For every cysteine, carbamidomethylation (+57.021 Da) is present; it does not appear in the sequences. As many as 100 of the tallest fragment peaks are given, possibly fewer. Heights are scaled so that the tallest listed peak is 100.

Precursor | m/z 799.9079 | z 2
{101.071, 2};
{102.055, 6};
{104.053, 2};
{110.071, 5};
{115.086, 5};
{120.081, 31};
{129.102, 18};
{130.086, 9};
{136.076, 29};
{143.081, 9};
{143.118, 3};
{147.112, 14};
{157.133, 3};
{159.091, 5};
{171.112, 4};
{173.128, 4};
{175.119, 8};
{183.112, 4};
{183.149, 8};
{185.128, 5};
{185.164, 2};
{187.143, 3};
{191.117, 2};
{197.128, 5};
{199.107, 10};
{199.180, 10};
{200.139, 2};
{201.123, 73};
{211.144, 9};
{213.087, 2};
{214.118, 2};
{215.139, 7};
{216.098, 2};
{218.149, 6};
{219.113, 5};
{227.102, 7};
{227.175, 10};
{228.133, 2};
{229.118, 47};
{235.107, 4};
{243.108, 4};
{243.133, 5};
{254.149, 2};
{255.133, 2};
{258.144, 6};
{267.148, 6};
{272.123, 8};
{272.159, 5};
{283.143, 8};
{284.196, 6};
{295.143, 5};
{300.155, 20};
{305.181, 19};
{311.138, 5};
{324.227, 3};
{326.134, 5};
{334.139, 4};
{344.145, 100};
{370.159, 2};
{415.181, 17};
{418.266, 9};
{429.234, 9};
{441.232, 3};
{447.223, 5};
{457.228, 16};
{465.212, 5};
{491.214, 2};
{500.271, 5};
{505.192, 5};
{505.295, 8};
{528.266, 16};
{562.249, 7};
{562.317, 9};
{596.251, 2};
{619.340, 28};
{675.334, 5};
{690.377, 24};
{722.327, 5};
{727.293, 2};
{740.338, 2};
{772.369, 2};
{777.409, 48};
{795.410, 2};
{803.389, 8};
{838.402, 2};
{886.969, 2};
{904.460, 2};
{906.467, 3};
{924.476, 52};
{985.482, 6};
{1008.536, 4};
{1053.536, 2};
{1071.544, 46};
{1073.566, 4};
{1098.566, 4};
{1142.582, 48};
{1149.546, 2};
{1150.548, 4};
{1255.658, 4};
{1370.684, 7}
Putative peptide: DIDIAFFSAGGSISAK [0.99]
Error: +1.5 ppm
Matched intensity: 70%
Order taken from the database: D1-I2
Matched peaks:
344.145  b3
201.123  a2
924.476  y10
777.409  y9
1142.582  y12
229.118  b2
1071.544  y11
120.081  F immonium
619.340  y7
690.377  y8
300.155  int. DIA
305.181  y3
129.102  y1-H2O
528.266  b5
457.228  b4
147.112  y1
429.234  a4
130.086  y1-NH3
418.266  y4
562.317  y6
505.295  y5
1370.684  y14
218.149  y2
258.144  int. GSI
267.148  int. FF-CO
447.223  int. DIAF
219.113  int. AF
295.143  int. FF
675.334  b6
272.159  int. ISA
326.134  b3-H2O
185.128  int. IA
500.271  a5
235.107  int. FS
1255.658  y13
157.133  int. IA-CO
906.467  y10-H2O
216.098  int. SAG
254.149  int. ISA-H2O
1053.536  y11-H2O
200.139  y2-H2O
191.117  int. AF-CO

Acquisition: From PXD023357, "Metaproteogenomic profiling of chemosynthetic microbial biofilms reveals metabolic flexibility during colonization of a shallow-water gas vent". Recorded for this sample: organism: microbial mat metagenome (Epsilon- and Gammaproteobacteria); material: filamentous microbial biofilm; setting: shallow-water marine gas vent, about 3 m depth; extract: total protein, Laemmli buffer and urea, in-gel trypsin digest; method: label-free nanoLC-MS/MS, C18, Q Exactive HF, data-dependent acquisition. The protein sample was treated with trypsin for digestion.